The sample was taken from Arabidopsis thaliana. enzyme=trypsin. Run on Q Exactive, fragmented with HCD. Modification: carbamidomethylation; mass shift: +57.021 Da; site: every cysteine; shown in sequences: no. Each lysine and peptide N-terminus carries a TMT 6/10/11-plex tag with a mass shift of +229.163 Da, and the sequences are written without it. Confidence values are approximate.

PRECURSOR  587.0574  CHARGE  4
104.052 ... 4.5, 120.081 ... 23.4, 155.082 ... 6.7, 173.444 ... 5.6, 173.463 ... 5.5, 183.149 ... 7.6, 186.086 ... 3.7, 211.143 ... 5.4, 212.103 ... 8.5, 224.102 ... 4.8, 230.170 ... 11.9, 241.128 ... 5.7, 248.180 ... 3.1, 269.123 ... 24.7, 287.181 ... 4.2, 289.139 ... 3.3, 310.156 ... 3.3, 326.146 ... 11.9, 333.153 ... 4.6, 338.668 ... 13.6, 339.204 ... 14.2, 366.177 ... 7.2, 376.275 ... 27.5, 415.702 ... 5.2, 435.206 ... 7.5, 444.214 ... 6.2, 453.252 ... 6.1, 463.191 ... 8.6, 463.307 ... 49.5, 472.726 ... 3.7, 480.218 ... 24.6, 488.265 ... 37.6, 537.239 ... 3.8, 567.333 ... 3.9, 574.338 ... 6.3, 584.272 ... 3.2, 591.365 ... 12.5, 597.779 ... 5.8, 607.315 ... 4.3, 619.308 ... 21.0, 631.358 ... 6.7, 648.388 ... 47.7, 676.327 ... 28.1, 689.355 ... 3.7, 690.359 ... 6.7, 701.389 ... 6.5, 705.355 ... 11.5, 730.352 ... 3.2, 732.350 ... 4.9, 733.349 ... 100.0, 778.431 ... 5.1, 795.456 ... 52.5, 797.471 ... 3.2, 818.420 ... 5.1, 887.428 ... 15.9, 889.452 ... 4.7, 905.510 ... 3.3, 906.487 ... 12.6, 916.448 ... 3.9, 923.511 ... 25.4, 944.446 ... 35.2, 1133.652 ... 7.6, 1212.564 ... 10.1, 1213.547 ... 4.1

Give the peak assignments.
imm. M	104.052
imm. F	120.081
internal GP	155.082
internal PL-28	183.149
internal GQ	186.086
internal PL	211.143
internal NP	212.103
intact tag	230.170
internal PGN	269.123
y3-18^2	287.181
internal GPGN	326.146
internal QFG	333.153
internal PLQ	339.204
internal PGNP	366.177
y1	376.275
y6-18^2	453.252
y2	463.307
internal PGGPGN	480.218
b4	488.265
y8^2	567.333
y3-17	574.338
y3	591.365
b5	619.308
y4-17	631.358
y4	648.388
b6	676.327
y11^2	701.389
a7	705.355
b7	733.349
y5-17	778.431
y5	795.456
b9	887.428
y6-18	905.510
y6-17	906.487
a10	916.448
y6	923.511
b10	944.446
y8	1133.652
b13	1212.564

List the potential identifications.
SGGGMGGPGGPGNPLQFGQSK (99%)

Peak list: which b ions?
b4, b5, b6, b7, b9, b10 and b13.